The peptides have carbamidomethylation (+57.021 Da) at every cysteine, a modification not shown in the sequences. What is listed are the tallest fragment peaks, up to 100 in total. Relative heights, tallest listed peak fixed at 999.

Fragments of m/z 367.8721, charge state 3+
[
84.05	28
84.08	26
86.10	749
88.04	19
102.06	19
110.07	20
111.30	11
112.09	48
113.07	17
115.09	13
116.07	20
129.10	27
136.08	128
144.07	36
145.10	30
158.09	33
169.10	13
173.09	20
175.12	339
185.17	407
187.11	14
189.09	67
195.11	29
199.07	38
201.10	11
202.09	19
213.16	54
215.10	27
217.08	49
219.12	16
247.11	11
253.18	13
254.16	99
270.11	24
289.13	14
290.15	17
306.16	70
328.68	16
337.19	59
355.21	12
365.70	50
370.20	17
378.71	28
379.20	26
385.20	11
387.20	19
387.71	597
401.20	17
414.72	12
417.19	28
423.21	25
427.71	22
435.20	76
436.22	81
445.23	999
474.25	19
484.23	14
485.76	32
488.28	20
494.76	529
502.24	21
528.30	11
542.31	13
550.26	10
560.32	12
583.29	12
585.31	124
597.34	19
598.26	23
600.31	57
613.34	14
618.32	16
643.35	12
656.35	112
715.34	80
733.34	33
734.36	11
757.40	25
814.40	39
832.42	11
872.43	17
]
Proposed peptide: LVDTAGRVDR, 0.99
Mods: none; Elemental formula: C45H80N16O16; Matched intensity: 77%; Backbone bonds with an ion: 7 of 9; Protein match: Large ribosomal subunit protein bL31B (rpmE, D8DUU3); Residues the ladder does not order: A5-R7
Ions assigned: 175.12 = y1; 290.15 = y2; 195.11 = y3²⁺; 337.19 = y6²⁺; 387.71 = y7²⁺; 445.23 = y8²⁺; 494.76 = y9²⁺; 213.16 = b2; 158.09 = y1-NH3; 585.31 = y5-NH3; 656.35 = y6-NH3; 328.68 = y6-NH3²⁺; 757.40 = y7-NH3; 378.71 = y7-H2O²⁺; 379.20 = y7-NH3²⁺; 872.43 = y8-NH3; 436.22 = y8-H2O²⁺; 485.76 = y9-H2O²⁺; 185.17 = a2; 145.10 = TA-CO internal; 173.09 = TA internal; 187.11 = VD-CO internal; 189.09 = DT-CO internal; 199.07 = DT-H2O internal; 215.10 = VD internal; 217.08 = DT internal; 86.10 = imm. L/I; 88.04 = imm. D; 112.09 = imm. R-NH3

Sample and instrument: Species sampled: Segatella baroniae B14. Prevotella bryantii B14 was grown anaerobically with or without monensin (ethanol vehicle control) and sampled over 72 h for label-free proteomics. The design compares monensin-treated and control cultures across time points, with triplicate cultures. Sample conditions: strain: B14; material: cells; medium: M2-B. Protein digestion was performed with trypsin. MS2 spectra: HCD, acquired on Q Exactive HF.